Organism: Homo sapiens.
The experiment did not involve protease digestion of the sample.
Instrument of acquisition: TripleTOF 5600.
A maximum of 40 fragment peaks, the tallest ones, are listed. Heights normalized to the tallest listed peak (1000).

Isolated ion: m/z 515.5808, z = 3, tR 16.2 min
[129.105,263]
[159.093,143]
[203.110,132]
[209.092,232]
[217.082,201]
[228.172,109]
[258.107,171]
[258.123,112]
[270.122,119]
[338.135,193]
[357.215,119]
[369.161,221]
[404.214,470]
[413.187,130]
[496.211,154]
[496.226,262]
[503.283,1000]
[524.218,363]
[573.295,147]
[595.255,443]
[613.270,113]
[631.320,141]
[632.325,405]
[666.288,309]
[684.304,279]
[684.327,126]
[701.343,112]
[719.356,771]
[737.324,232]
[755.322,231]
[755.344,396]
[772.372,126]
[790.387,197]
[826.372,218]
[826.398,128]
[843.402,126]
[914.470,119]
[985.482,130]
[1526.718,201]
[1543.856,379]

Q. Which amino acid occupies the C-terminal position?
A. Glutamine (Q).

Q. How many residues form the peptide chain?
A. Its length is 14 residues.

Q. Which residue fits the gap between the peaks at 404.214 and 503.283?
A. The separation is 99.069, consistent with valine (V) at residue mass 99.068.

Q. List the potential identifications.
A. EPEWAAAASEVKEQ
Reliability: near certain, 99%

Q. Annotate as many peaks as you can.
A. immonium W = 159.093 | b2-H2O = 209.092 | internal-SE = 217.082 | internal-VK = 228.172 | y2-H2O = 258.107 | internal-WA = 258.123 | b3-H2O = 338.135 | internal-EVK = 357.215 | y3 = 404.214 | y4 = 503.283 | b4-H2O = 524.218 | b5-H2O = 595.255 | y5 = 632.325 | b6-H2O = 666.288 | b6 = 684.304 | y6-H2O = 701.343 | y6 = 719.356 | b7-H2O = 737.324 | y7 = 790.387 | b8 = 826.372